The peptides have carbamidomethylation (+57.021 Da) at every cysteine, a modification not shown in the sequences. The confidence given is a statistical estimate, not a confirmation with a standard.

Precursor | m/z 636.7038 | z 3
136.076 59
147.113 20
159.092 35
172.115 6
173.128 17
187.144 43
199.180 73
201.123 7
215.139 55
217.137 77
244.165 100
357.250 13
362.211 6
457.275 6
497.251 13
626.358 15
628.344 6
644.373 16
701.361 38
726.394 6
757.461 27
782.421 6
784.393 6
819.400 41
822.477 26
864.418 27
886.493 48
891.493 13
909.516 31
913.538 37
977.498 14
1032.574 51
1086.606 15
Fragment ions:
147.113	y1
244.165	y2
357.250	y3
644.373	y5
757.461	y6
626.358	b5
362.211	b6 2+
822.477	b7
909.516	b8
199.180	a2
173.128	SL-CO internal
187.144	LT-CO internal
201.123	SL internal
215.139	LT internal
159.092	Imm-W
Proposed peptide: LINREPVSLELTWLPK
Confidence: near certain
Modifications: none
Theoretical neutral mass: 1907.0880 Da
Precursor mass error: +0.8 ppm
Matched intensity: 51%
Bond coverage: 9 of 15
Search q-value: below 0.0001
Organism: Pseudomonas putida
Precursor neutral mass: 1907.090 Da

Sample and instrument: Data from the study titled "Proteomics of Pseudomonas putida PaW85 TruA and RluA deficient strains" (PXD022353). Sampled organism(s): Pseudomonas putida KT2440. Sample conditions: strain: PaW85 (KT2440 isogenic); material: whole cells; genotype: wild type; medium: M9 glucose + casamino acids; time: mid-log phase. Proteins were subjected to digestion with trypsin. Acquisition instrument: LTQ Orbitrap XL.